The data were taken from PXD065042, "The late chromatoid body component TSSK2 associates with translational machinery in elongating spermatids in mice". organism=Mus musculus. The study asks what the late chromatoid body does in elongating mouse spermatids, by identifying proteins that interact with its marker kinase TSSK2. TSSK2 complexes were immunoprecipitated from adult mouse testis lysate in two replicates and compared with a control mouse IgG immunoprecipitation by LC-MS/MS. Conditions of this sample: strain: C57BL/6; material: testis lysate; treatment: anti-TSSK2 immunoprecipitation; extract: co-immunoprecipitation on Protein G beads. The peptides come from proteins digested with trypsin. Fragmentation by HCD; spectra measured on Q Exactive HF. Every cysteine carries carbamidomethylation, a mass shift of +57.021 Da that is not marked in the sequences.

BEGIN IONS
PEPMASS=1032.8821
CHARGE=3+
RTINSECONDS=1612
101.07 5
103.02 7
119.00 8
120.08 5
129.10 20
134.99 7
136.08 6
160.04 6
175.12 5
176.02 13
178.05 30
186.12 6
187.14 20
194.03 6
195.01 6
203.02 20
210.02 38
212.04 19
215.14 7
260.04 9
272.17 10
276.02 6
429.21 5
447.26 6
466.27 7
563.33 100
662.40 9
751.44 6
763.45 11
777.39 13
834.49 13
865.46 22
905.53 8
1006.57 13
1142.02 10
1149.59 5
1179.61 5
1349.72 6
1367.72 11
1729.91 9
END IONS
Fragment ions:
175.12	y1
272.17	y2
466.27	y4
563.33	y5
662.40	y6
763.45	y7
834.49	y8
905.53	y9
1006.57	y10
1349.72	y13
1729.91	y17
865.46	y17²⁺
429.21	b5
1367.72	b15
101.07	a2
186.12	int GK
187.14	int LT-CO
215.14	int LT
Likeliest peptide: GADGKPPSLTLAASTPGPEETLTAATVPPPPR
Match probability: 90%
Competing matches: none close
Modified residues: none; Monoisotopic mass: 3095.6139 Da; Share of listed intensity explained: 52%; From protein: Protein PRRC2A (Prrc2a, Q7TSC1); Taxon: Mus musculus; Observed mass: 3095.624 Da; Order not fixed by the main ion series: G1-K5, P6-T15, P16-E19, E20-L22